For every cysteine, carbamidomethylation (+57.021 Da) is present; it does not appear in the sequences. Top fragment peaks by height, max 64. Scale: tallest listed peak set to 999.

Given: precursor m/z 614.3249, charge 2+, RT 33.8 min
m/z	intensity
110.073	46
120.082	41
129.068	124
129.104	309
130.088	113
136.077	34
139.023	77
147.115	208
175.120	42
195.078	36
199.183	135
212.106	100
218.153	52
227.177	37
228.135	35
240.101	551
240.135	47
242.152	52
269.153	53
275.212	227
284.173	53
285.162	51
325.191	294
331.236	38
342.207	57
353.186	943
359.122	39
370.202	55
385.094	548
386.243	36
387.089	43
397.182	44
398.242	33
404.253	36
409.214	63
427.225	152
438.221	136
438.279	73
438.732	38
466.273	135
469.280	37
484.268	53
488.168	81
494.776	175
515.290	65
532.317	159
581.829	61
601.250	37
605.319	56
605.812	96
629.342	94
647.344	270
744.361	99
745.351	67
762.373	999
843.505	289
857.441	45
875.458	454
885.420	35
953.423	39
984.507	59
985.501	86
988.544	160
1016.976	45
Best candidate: (pyro)-QQLIDDQEKK (confidence 99%)
Elemental formula: C52H86N14O20
Error: +17.1 ppm
Backbone bonds with an ion: 8 of 9
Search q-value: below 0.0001
Protein's organism: Carnobacterium divergens
Fragment assignments: y1-H2O+ at 129.104; y1-NH3+ at 130.088; y1+ at 147.115; int. LI-CO at 199.183; a2+ at 212.106; int. LI at 227.177; b2+ at 240.101; int. QL at 242.152; y2+ at 275.212; a3+ at 325.191; int. LID at 342.207; b3+ at 353.186; int. DDQ at 359.122; y3-H2O+ at 386.243; y3+ at 404.253; a4+ at 438.279; b4+ at 466.273; int. DDQE at 488.168; y8++ at 494.776; y4-NH3+ at 515.290; y4+ at 532.317; p-H2O++ at 605.319; p-NH3++ at 605.812; y5+ at 647.344; y6-H2O+ at 744.361; y6-NH3+ at 745.351; y6+ at 762.373; y7-H2O+ at 857.441; y7+ at 875.458; y8+ at 988.544

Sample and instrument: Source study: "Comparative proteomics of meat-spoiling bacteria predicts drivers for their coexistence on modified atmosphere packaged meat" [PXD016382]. Proteins were subjected to digestion with trypsin. These are HCD spectra acquired on Q Exactive HF-X.